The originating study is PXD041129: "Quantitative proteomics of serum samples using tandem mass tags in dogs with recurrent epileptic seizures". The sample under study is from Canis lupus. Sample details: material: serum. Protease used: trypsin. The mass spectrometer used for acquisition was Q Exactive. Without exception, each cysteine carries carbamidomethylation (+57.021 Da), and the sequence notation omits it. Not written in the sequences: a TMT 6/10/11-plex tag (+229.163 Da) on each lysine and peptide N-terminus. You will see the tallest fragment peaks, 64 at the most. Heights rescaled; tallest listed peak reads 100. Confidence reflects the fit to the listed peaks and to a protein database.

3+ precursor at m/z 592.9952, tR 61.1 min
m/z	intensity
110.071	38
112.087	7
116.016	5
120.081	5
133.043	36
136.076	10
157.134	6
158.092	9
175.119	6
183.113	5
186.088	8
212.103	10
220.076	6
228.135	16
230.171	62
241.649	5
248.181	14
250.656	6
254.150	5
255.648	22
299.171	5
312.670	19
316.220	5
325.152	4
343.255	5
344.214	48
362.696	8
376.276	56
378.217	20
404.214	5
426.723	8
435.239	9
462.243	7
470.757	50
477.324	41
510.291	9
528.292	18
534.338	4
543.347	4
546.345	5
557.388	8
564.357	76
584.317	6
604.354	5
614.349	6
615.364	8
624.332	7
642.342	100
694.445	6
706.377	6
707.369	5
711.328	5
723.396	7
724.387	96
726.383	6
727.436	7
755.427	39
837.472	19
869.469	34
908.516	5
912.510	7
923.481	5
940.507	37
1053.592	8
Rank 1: NPSNLNALCSTK
Certainty: near certain, 99%
Elemental formula: C69[13C]8H131N19[15N]2O24S
Calculated mass: 1775.9606 Da
Precursor mass error: +1.8 ppm
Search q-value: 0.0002
Order taken from the database: P2-N4
Fragment ions: immonium C(cam) = 133.043, internal-NA-CO = 158.092, internal-NA = 186.088, internal-NL = 228.135, intact tag = 230.171, internal-LNA = 299.171, a(1) = 316.220, b(1) = 344.214, y(4) 2+ = 362.696, y(1) = 376.276, y(2) = 477.324, b(3)-H2O = 510.291, y(3)-H2O = 546.345, y(3) = 564.357, a(4) = 614.349, b(4)-H2O = 624.332, b(4) = 642.342, y(4)-H2O = 706.377, y(4) = 724.387, a(5) = 727.436, b(5) = 755.427, y(5) = 837.472, b(6) = 869.469, y(6) = 908.516, a(7) = 912.510, b(7)-NH3 = 923.481, b(7) = 940.507, b(8) = 1053.592